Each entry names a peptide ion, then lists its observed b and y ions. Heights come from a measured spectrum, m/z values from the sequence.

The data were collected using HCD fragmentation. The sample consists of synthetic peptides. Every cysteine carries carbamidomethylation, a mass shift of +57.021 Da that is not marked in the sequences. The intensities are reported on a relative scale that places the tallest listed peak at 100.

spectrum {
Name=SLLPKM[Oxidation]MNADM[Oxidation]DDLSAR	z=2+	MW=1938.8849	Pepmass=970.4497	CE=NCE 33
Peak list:
175.119; 11.9 "y1+"
201.123; 53.7 "b2+"
314.207; 6.0 "b3+"
333.188; 6.4 "y3+"
446.272; 36.5 "y4+"
561.299; 29.0 "y5+"
765.323; 10.6 "y13++"
813.850; 100.0 "y14++"
823.361; 8.7 "y7+"
870.392; 22.8 "y15++"
1009.425; 8.6 "y9+"
1254.509; 12.6 "y11+"
}

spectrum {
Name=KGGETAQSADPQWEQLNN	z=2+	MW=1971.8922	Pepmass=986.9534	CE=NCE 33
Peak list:
133.061; 11.8 "y1+"
243.145; 4.4 "b3+"
247.104; 40.2 "y2+"
360.188; 14.4 "y3+"
372.188; 10.0 "b4+"
473.235; 8.8 "b5+"
488.246; 9.1 "y4+"
544.273; 16.2 "b6+"
585.773; 5.0 "b12++"
617.289; 2.2 "y5+"
672.331; 28.9 "b7+"
678.813; 16.0 "b13++"
743.334; 11.0 "b14++"
759.363; 9.8 "b8+"
803.368; 3.8 "y6+"
807.363; 6.5 "b15++"
830.400; 20.4 "b9+"
863.905; 5.4 "b16++"
945.427; 100.0 "b10+"
1028.480; 5.5 "y8+"
1042.480; 4.5 "b11+"
1170.539; 38.2 "b12+"
1356.618; 6.6 "b13+"
1485.661; 4.5 "b14+"
}

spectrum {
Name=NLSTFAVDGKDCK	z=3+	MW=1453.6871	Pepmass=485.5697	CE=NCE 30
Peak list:
147.113; 22.3 "y1+"
228.134; 45.1 "b2+"
304.147; 36.0 "y5++"
307.143; 80.2 "y2+"
315.166; 2.0 "b3+"
361.661; 12.9 "y6++"
411.195; 15.5 "y7++"
422.170; 16.7 "y3+"
446.713; 37.5 "y8++"
520.247; 55.7 "y9++"
550.265; 3.4 "y4+"
570.771; 19.7 "y10++"
607.287; 44.5 "y5+"
614.287; 87.1 "y11++"
670.829; 7.5 "y12++"
722.314; 100.0 "y6+"
821.382; 73.3 "y7+"
892.419; 69.9 "y8+"
1039.488; 30.0 "y9+"
}

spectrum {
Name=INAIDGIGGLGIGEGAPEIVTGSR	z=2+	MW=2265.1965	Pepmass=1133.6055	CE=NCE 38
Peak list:
175.119; 24.3 "y1+"
228.134; 94.9 "b2+"
262.151; 6.5 "y2+"
299.171; 100.0 "b3+"
319.172; 16.5 "y3+"
412.255; 5.0 "b4+"
420.220; 36.7 "y4+"
519.289; 26.4 "y5+"
527.282; 4.6 "b5+"
584.304; 16.5 "b6+"
632.373; 32.6 "y6+"
697.388; 4.2 "b7+"
754.409; 2.3 "b8+"
761.415; 3.3 "y7+"
811.431; 3.7 "b9+"
858.468; 59.3 "y8+"
924.515; 1.9 "b10+"
929.505; 9.2 "y9+"
986.527; 49.1 "y10+"
1115.569; 11.0 "y11+"
1172.591; 61.4 "y12+"
1285.675; 13.5 "y13+"
1342.696; 46.2 "y14+"
1455.780; 7.3 "y15+"
1512.802; 13.8 "y16+"
1569.823; 46.5 "y17+"
1682.907; 3.2 "y18+"
1739.929; 8.6 "y19+"
1854.956; 4.5 "y20+"
}

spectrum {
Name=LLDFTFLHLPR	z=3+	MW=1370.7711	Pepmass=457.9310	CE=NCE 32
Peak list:
175.119; 11.8 "y1+"
227.175; 17.8 "b2+"
261.661; 22.4 "y4++"
272.172; 56.9 "y2+"
318.203; 14.9 "y5++"
342.202; 4.4 "b3+"
385.256; 47.8 "y3+"
391.737; 19.1 "y6++"
442.261; 33.7 "y7++"
515.795; 29.9 "y8++"
522.315; 100.0 "y4+"
573.309; 38.6 "y9++"
629.851; 13.5 "y10++"
635.399; 70.4 "y5+"
782.467; 63.5 "y6+"
883.515; 54.1 "y7+"
987.530; 2.6 "b8+"
1030.583; 9.6 "y8+"
1145.610; 4.8 "y9+"
}

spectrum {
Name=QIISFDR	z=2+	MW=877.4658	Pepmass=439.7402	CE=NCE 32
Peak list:
175.119; 32.1 "y1+"
242.150; 5.5 "b2+"
262.627; 0.3 "y4++"
290.146; 6.3 "y2+"
319.169; 1.1 "y5++"
355.234; 0.6 "b3+"
437.214; 18.4 "y3+"
524.246; 100.0 "y4+"
637.330; 97.9 "y5+"
704.361; 0.3 "b6+"
750.414; 5.9 "y6+"
}